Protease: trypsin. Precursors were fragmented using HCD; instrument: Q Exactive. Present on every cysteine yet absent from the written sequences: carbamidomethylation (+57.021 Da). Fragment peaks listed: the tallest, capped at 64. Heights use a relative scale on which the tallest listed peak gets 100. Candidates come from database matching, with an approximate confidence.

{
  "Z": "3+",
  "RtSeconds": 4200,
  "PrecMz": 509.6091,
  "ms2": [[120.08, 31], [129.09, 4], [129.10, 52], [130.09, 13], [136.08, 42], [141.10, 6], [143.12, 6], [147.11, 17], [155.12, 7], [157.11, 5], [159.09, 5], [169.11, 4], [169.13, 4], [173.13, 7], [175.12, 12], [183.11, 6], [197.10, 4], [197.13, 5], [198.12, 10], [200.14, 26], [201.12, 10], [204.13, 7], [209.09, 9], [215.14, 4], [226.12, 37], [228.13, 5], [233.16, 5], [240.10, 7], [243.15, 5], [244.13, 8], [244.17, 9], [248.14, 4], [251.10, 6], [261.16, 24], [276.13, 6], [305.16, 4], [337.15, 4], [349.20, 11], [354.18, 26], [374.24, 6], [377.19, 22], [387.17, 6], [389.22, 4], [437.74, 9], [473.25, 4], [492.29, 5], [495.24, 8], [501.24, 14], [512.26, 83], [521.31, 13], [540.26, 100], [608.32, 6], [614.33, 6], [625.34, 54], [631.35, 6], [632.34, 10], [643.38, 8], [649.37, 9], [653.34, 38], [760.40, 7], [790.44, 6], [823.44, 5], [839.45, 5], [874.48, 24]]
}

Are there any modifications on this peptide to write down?
No reportable modification.

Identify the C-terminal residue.
K (lysine).

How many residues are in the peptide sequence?
Residues: 12.

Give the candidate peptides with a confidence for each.
RGYYIPQQFINK, almost certain

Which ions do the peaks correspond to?
b4 at 540.26, a4 at 512.26, a5 at 625.34, y1-H2O at 129.10, imm Y at 136.08, b5 at 653.34, int PQ at 226.12, imm F at 120.08, int PQQ at 354.18, int IN-CO at 200.14, y2 at 261.16, y7 at 874.48, b3 at 377.19, y1 at 147.11, int PQQF at 501.24, y1-NH3 at 130.09, y4 at 521.31, a3 at 349.20, int PQ-CO at 198.12, y5-NH3 at 632.34, y7++ at 437.74, y5 at 649.37, y2-NH3 at 244.13, y6-NH3 at 760.40, int PQQFI at 614.33, int QF at 276.13, y3 at 374.24, int IN at 228.13, y2-H2O at 243.15, y6++ at 389.22, int QF-CO at 248.14, b2-NH3 at 197.10

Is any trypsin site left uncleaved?
1 in total, after R1.

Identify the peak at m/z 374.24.
Peak m/z 374.24 -> y3: the last 3 residues (INK), charge 1+.